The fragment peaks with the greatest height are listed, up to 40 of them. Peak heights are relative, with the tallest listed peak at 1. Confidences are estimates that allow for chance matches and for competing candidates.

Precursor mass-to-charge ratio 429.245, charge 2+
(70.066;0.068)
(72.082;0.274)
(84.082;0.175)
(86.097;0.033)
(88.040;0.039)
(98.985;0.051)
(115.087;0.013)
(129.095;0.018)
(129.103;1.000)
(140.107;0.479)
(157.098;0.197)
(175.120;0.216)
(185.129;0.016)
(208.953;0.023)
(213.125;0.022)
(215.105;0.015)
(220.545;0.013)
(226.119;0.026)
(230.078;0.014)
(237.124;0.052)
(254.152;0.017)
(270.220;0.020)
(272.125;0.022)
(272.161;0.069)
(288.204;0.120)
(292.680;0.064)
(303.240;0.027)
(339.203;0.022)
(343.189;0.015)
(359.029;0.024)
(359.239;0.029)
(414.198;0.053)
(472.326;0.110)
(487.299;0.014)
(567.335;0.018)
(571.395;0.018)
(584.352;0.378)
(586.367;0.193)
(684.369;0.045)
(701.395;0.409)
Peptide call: GVDNK(+56.03)IR
Confidence in the match: high
Mods: propionylation on K5; Elemental formula: C36H64N12O12; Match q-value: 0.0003; Source protein: Branched-chain-amino-acid aminotransferase, cytosolic (BCAT1, P54687); Species: Homo sapiens; Order not shown by the fragments: G1-V2
Ions assigned:
175.120 y1
288.204 y2
472.326 y3
586.367 y4
701.395 y5
157.098 b2
272.125 b3
684.369 y5-17
129.103 a2
215.105 VD internal
230.078 DN internal
414.198 DNK(+56.03) internal
72.082 V immonium
86.097 L/I immonium
88.040 D immonium

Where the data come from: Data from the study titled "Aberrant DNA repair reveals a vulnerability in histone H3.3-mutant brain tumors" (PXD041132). organism=Homo sapiens. Experimental condition: strain: U2OS; material: cells (histone gel bands from total extract). Protease used: trypsin. Spectra were recorded on Q Exactive HF using HCD fragmentation.